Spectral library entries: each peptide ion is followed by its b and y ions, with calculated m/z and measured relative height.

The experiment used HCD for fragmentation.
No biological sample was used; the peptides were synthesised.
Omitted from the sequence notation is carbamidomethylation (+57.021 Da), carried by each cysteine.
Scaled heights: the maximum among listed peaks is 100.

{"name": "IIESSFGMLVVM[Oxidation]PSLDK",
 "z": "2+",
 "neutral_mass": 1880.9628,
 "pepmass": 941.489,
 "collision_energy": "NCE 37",
 "mz": [147.113, 227.175, 262.140, 356.218, 375.224, 462.256, 559.309, 706.344, 805.412, 904.481, 1352.695],
 "y": [23, 43, 16, 15, 6, 15, 100, 20, 14, 6, 5],
 "ann": ["y1+", "b2+", "y2+", "b3+", "y3+", "y4+", "y5+", "y6+", "y7+", "y8+", "y12+"]}

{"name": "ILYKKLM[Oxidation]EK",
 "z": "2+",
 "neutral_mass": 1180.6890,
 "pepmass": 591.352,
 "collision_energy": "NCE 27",
 "mz": [147.113, 227.175, 276.155, 390.239, 396.736, 423.191, 478.268, 518.299, 534.810, 536.275, 664.370, 759.513, 792.465, 906.548, 955.528, 1035.591, 1068.612],
 "y": [7, 42, 5, 8, 3, 7, 100, 5, 58, 14, 31, 5, 30, 5, 77, 6, 7],
 "ann": ["y1+", "b2+", "y2+", "b3+", "y6++", "y3+", "y7++", "b8++", "y8++", "y4+", "y5+", "b6+", "y6+", "b7+", "y7+", "b8+", "y8+"]}

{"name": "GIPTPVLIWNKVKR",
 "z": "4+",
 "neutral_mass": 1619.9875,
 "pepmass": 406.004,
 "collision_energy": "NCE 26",
 "mz": [171.113, 175.119, 277.505, 315.199, 322.714, 402.282, 415.753, 418.268, 451.950, 472.295, 484.301, 528.837, 565.334, 578.372, 626.898, 644.420, 677.422, 830.500, 943.584, 1056.668],
 "y": [39, 7, 2, 3, 2, 3, 31, 34, 5, 21, 29, 24, 12, 7, 100, 6, 12, 9, 5, 4],
 "ann": ["b2+", "y1+", "y6+++", "y7+++", "y5++", "y3+", "y6++", "y10+++", "y11+++", "y7++", "y12+++", "y8++", "b6+", "y9++", "y10++", "y5+", "y11++", "y6+", "y7+", "y8+"]}

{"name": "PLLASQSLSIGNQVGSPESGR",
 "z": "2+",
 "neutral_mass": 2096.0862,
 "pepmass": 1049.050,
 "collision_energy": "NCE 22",
 "mz": [175.119, 211.144, 232.140, 319.172, 324.228, 395.265, 448.215, 482.297, 545.268, 610.356, 632.300, 689.321, 697.388, 788.390, 810.472, 887.440, 897.504, 916.448, 943.982, 1010.588, 1030.491, 1067.609, 1087.513, 1181.652, 1200.597, 1287.629, 1309.711, 1400.713, 1408.779, 1465.801, 1487.745, 1552.833, 1615.803, 1702.835, 1773.873, 1778.928],
 "y": [8, 18, 14, 25, 22, 28, 2, 12, 79, 20, 24, 78, 14, 26, 25, 5, 20, 10, 12, 17, 15, 5, 100, 5, 25, 50, 10, 17, 22, 5, 21, 16, 6, 13, 5, 3],
 "ann": ["y1+", "b2+", "y2+", "y3+", "b3+", "b4+", "y4+", "b5+", "y5+", "b6+", "y6+", "y7+", "b7+", "y8+", "b8+", "y18++", "b9+", "y9+", "y19++", "b10+", "y10+", "b11+", "y11+", "b12+", "y12+", "y13+", "b13+", "y14+", "b14+", "b15+", "y15+", "b16+", "y16+", "y17+", "y18+", "b18+"]}

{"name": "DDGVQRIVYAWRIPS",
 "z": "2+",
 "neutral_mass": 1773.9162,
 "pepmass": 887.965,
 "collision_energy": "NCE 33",
 "mz": [203.103, 288.083, 316.187, 387.151, 472.288, 658.367, 671.311, 694.893, 729.404, 730.376, 772.938, 786.918, 830.452, 883.463, 892.468, 991.536, 1046.526, 1104.620, 1117.564],
 "y": [16, 5, 2, 2, 3, 3, 2, 2, 8, 33, 100, 8, 37, 3, 7, 7, 3, 6, 7],
 "ann": ["y2+", "b3+", "y3+", "b4+", "y4+", "y5+", "b6+", "y11++", "y6+", "b12++", "y13++", "b13++", "y14++", "b8+", "y7+", "y8+", "b9+", "y9+", "b10+"]}

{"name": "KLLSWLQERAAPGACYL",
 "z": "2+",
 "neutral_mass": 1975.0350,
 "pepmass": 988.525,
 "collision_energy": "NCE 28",
 "mz": [242.186, 295.165, 355.270, 442.302, 455.196, 526.233, 628.382, 648.875, 680.307, 697.401, 725.912, 741.466, 751.344, 761.430, 822.381, 841.446, 869.524, 922.977, 924.477, 978.483, 998.567, 1107.525, 1154.668, 1225.705, 1235.584, 1296.742, 1348.668, 1521.854, 1534.747, 1621.779],
 "y": [6, 5, 13, 5, 9, 1, 8, 6, 100, 2, 4, 9, 9, 14, 1, 32, 3, 31, 2, 8, 4, 10, 3, 6, 15, 51, 11, 3, 3, 3],
 "ann": ["b2+", "y2+", "b3+", "b4+", "y3+", "y4+", "b5+", "b11++", "y6+", "b12++", "b13++", "b6+", "y7+", "b14++", "y8+", "b15++", "b7+", "b16++", "y16++", "y9+", "b8+", "y10+", "b9+", "b10+", "y11+", "b11+", "y12+", "b14+", "y13+", "y14+"]}

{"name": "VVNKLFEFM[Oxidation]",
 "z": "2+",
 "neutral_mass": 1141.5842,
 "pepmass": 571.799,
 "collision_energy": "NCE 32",
 "mz": [166.053, 199.144, 313.122, 313.187, 441.282, 442.164, 554.366, 589.233, 701.434, 702.317, 944.455, 1043.523],
 "y": [100, 23, 40, 6, 9, 4, 12, 7, 6, 4, 35, 8],
 "ann": ["y1+", "b2+", "y2+", "b3+", "b4+", "y3+", "b5+", "y4+", "b6+", "y5+", "y7+", "y8+"]}